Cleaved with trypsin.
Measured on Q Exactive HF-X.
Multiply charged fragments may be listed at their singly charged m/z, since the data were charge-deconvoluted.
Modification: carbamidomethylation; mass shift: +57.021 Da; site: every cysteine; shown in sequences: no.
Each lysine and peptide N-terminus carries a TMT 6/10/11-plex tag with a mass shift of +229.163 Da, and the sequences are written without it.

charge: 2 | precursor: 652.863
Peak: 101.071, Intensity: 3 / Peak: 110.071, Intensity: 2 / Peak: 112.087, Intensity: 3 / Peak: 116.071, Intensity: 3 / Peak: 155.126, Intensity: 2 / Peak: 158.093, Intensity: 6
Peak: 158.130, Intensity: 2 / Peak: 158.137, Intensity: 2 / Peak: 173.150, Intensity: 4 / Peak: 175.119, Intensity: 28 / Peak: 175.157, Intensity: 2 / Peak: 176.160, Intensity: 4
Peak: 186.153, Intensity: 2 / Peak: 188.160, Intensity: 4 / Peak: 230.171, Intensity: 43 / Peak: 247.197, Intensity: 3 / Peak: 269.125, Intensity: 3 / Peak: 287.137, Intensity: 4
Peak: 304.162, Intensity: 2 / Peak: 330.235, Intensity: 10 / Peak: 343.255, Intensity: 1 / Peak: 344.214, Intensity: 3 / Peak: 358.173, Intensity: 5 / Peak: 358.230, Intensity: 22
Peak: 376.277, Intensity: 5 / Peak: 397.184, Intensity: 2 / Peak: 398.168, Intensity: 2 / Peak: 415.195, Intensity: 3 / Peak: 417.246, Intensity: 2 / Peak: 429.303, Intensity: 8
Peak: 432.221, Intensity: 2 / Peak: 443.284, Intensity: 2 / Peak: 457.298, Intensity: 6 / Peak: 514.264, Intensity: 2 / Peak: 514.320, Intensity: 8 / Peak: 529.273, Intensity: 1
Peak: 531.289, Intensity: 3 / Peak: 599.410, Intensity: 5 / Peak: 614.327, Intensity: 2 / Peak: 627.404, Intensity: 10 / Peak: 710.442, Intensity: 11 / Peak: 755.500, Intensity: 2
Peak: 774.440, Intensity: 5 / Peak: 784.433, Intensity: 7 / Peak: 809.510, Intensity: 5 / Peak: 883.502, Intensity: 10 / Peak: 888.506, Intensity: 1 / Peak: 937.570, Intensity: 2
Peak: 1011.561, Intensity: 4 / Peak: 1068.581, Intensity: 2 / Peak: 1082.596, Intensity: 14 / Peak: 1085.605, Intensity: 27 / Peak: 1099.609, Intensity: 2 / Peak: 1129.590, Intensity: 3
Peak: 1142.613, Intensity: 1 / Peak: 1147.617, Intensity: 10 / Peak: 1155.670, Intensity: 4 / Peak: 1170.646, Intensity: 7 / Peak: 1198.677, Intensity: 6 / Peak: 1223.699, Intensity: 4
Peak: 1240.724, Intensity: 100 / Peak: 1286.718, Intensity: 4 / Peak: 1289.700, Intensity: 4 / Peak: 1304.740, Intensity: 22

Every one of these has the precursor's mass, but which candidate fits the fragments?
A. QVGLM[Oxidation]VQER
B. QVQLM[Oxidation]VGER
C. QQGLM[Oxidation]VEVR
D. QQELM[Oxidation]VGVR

A, that is, QVGLM[Oxidation]VQER.

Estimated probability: 99%
Peak identities: 101.071 [immonium Q]; 112.087 [immonium R-NH3]; 158.093 [y1-NH3]; 175.119 [y1]; 230.171 [intact tag]; 287.137 [y2-NH3]; 304.162 [y2]; 330.235 [a1]; 358.230 [b1]; 415.195 [y3-NH3]; 429.303 [a2]; 432.221 [y3]; 457.298 [b2]; 514.264 [y4-NH3]; 514.320 [b3]; 531.289 [y4]; 599.410 [a4]; 614.327 [y5-CH4SO]; 627.404 [b4]; 710.442 [b5-CH4SO]; 774.440 [b5]; 784.433 [y7-CH4SO]; 809.510 [b6-CH4SO]; 883.502 [y8-CH4SO]; 937.570 [b7-CH4SO]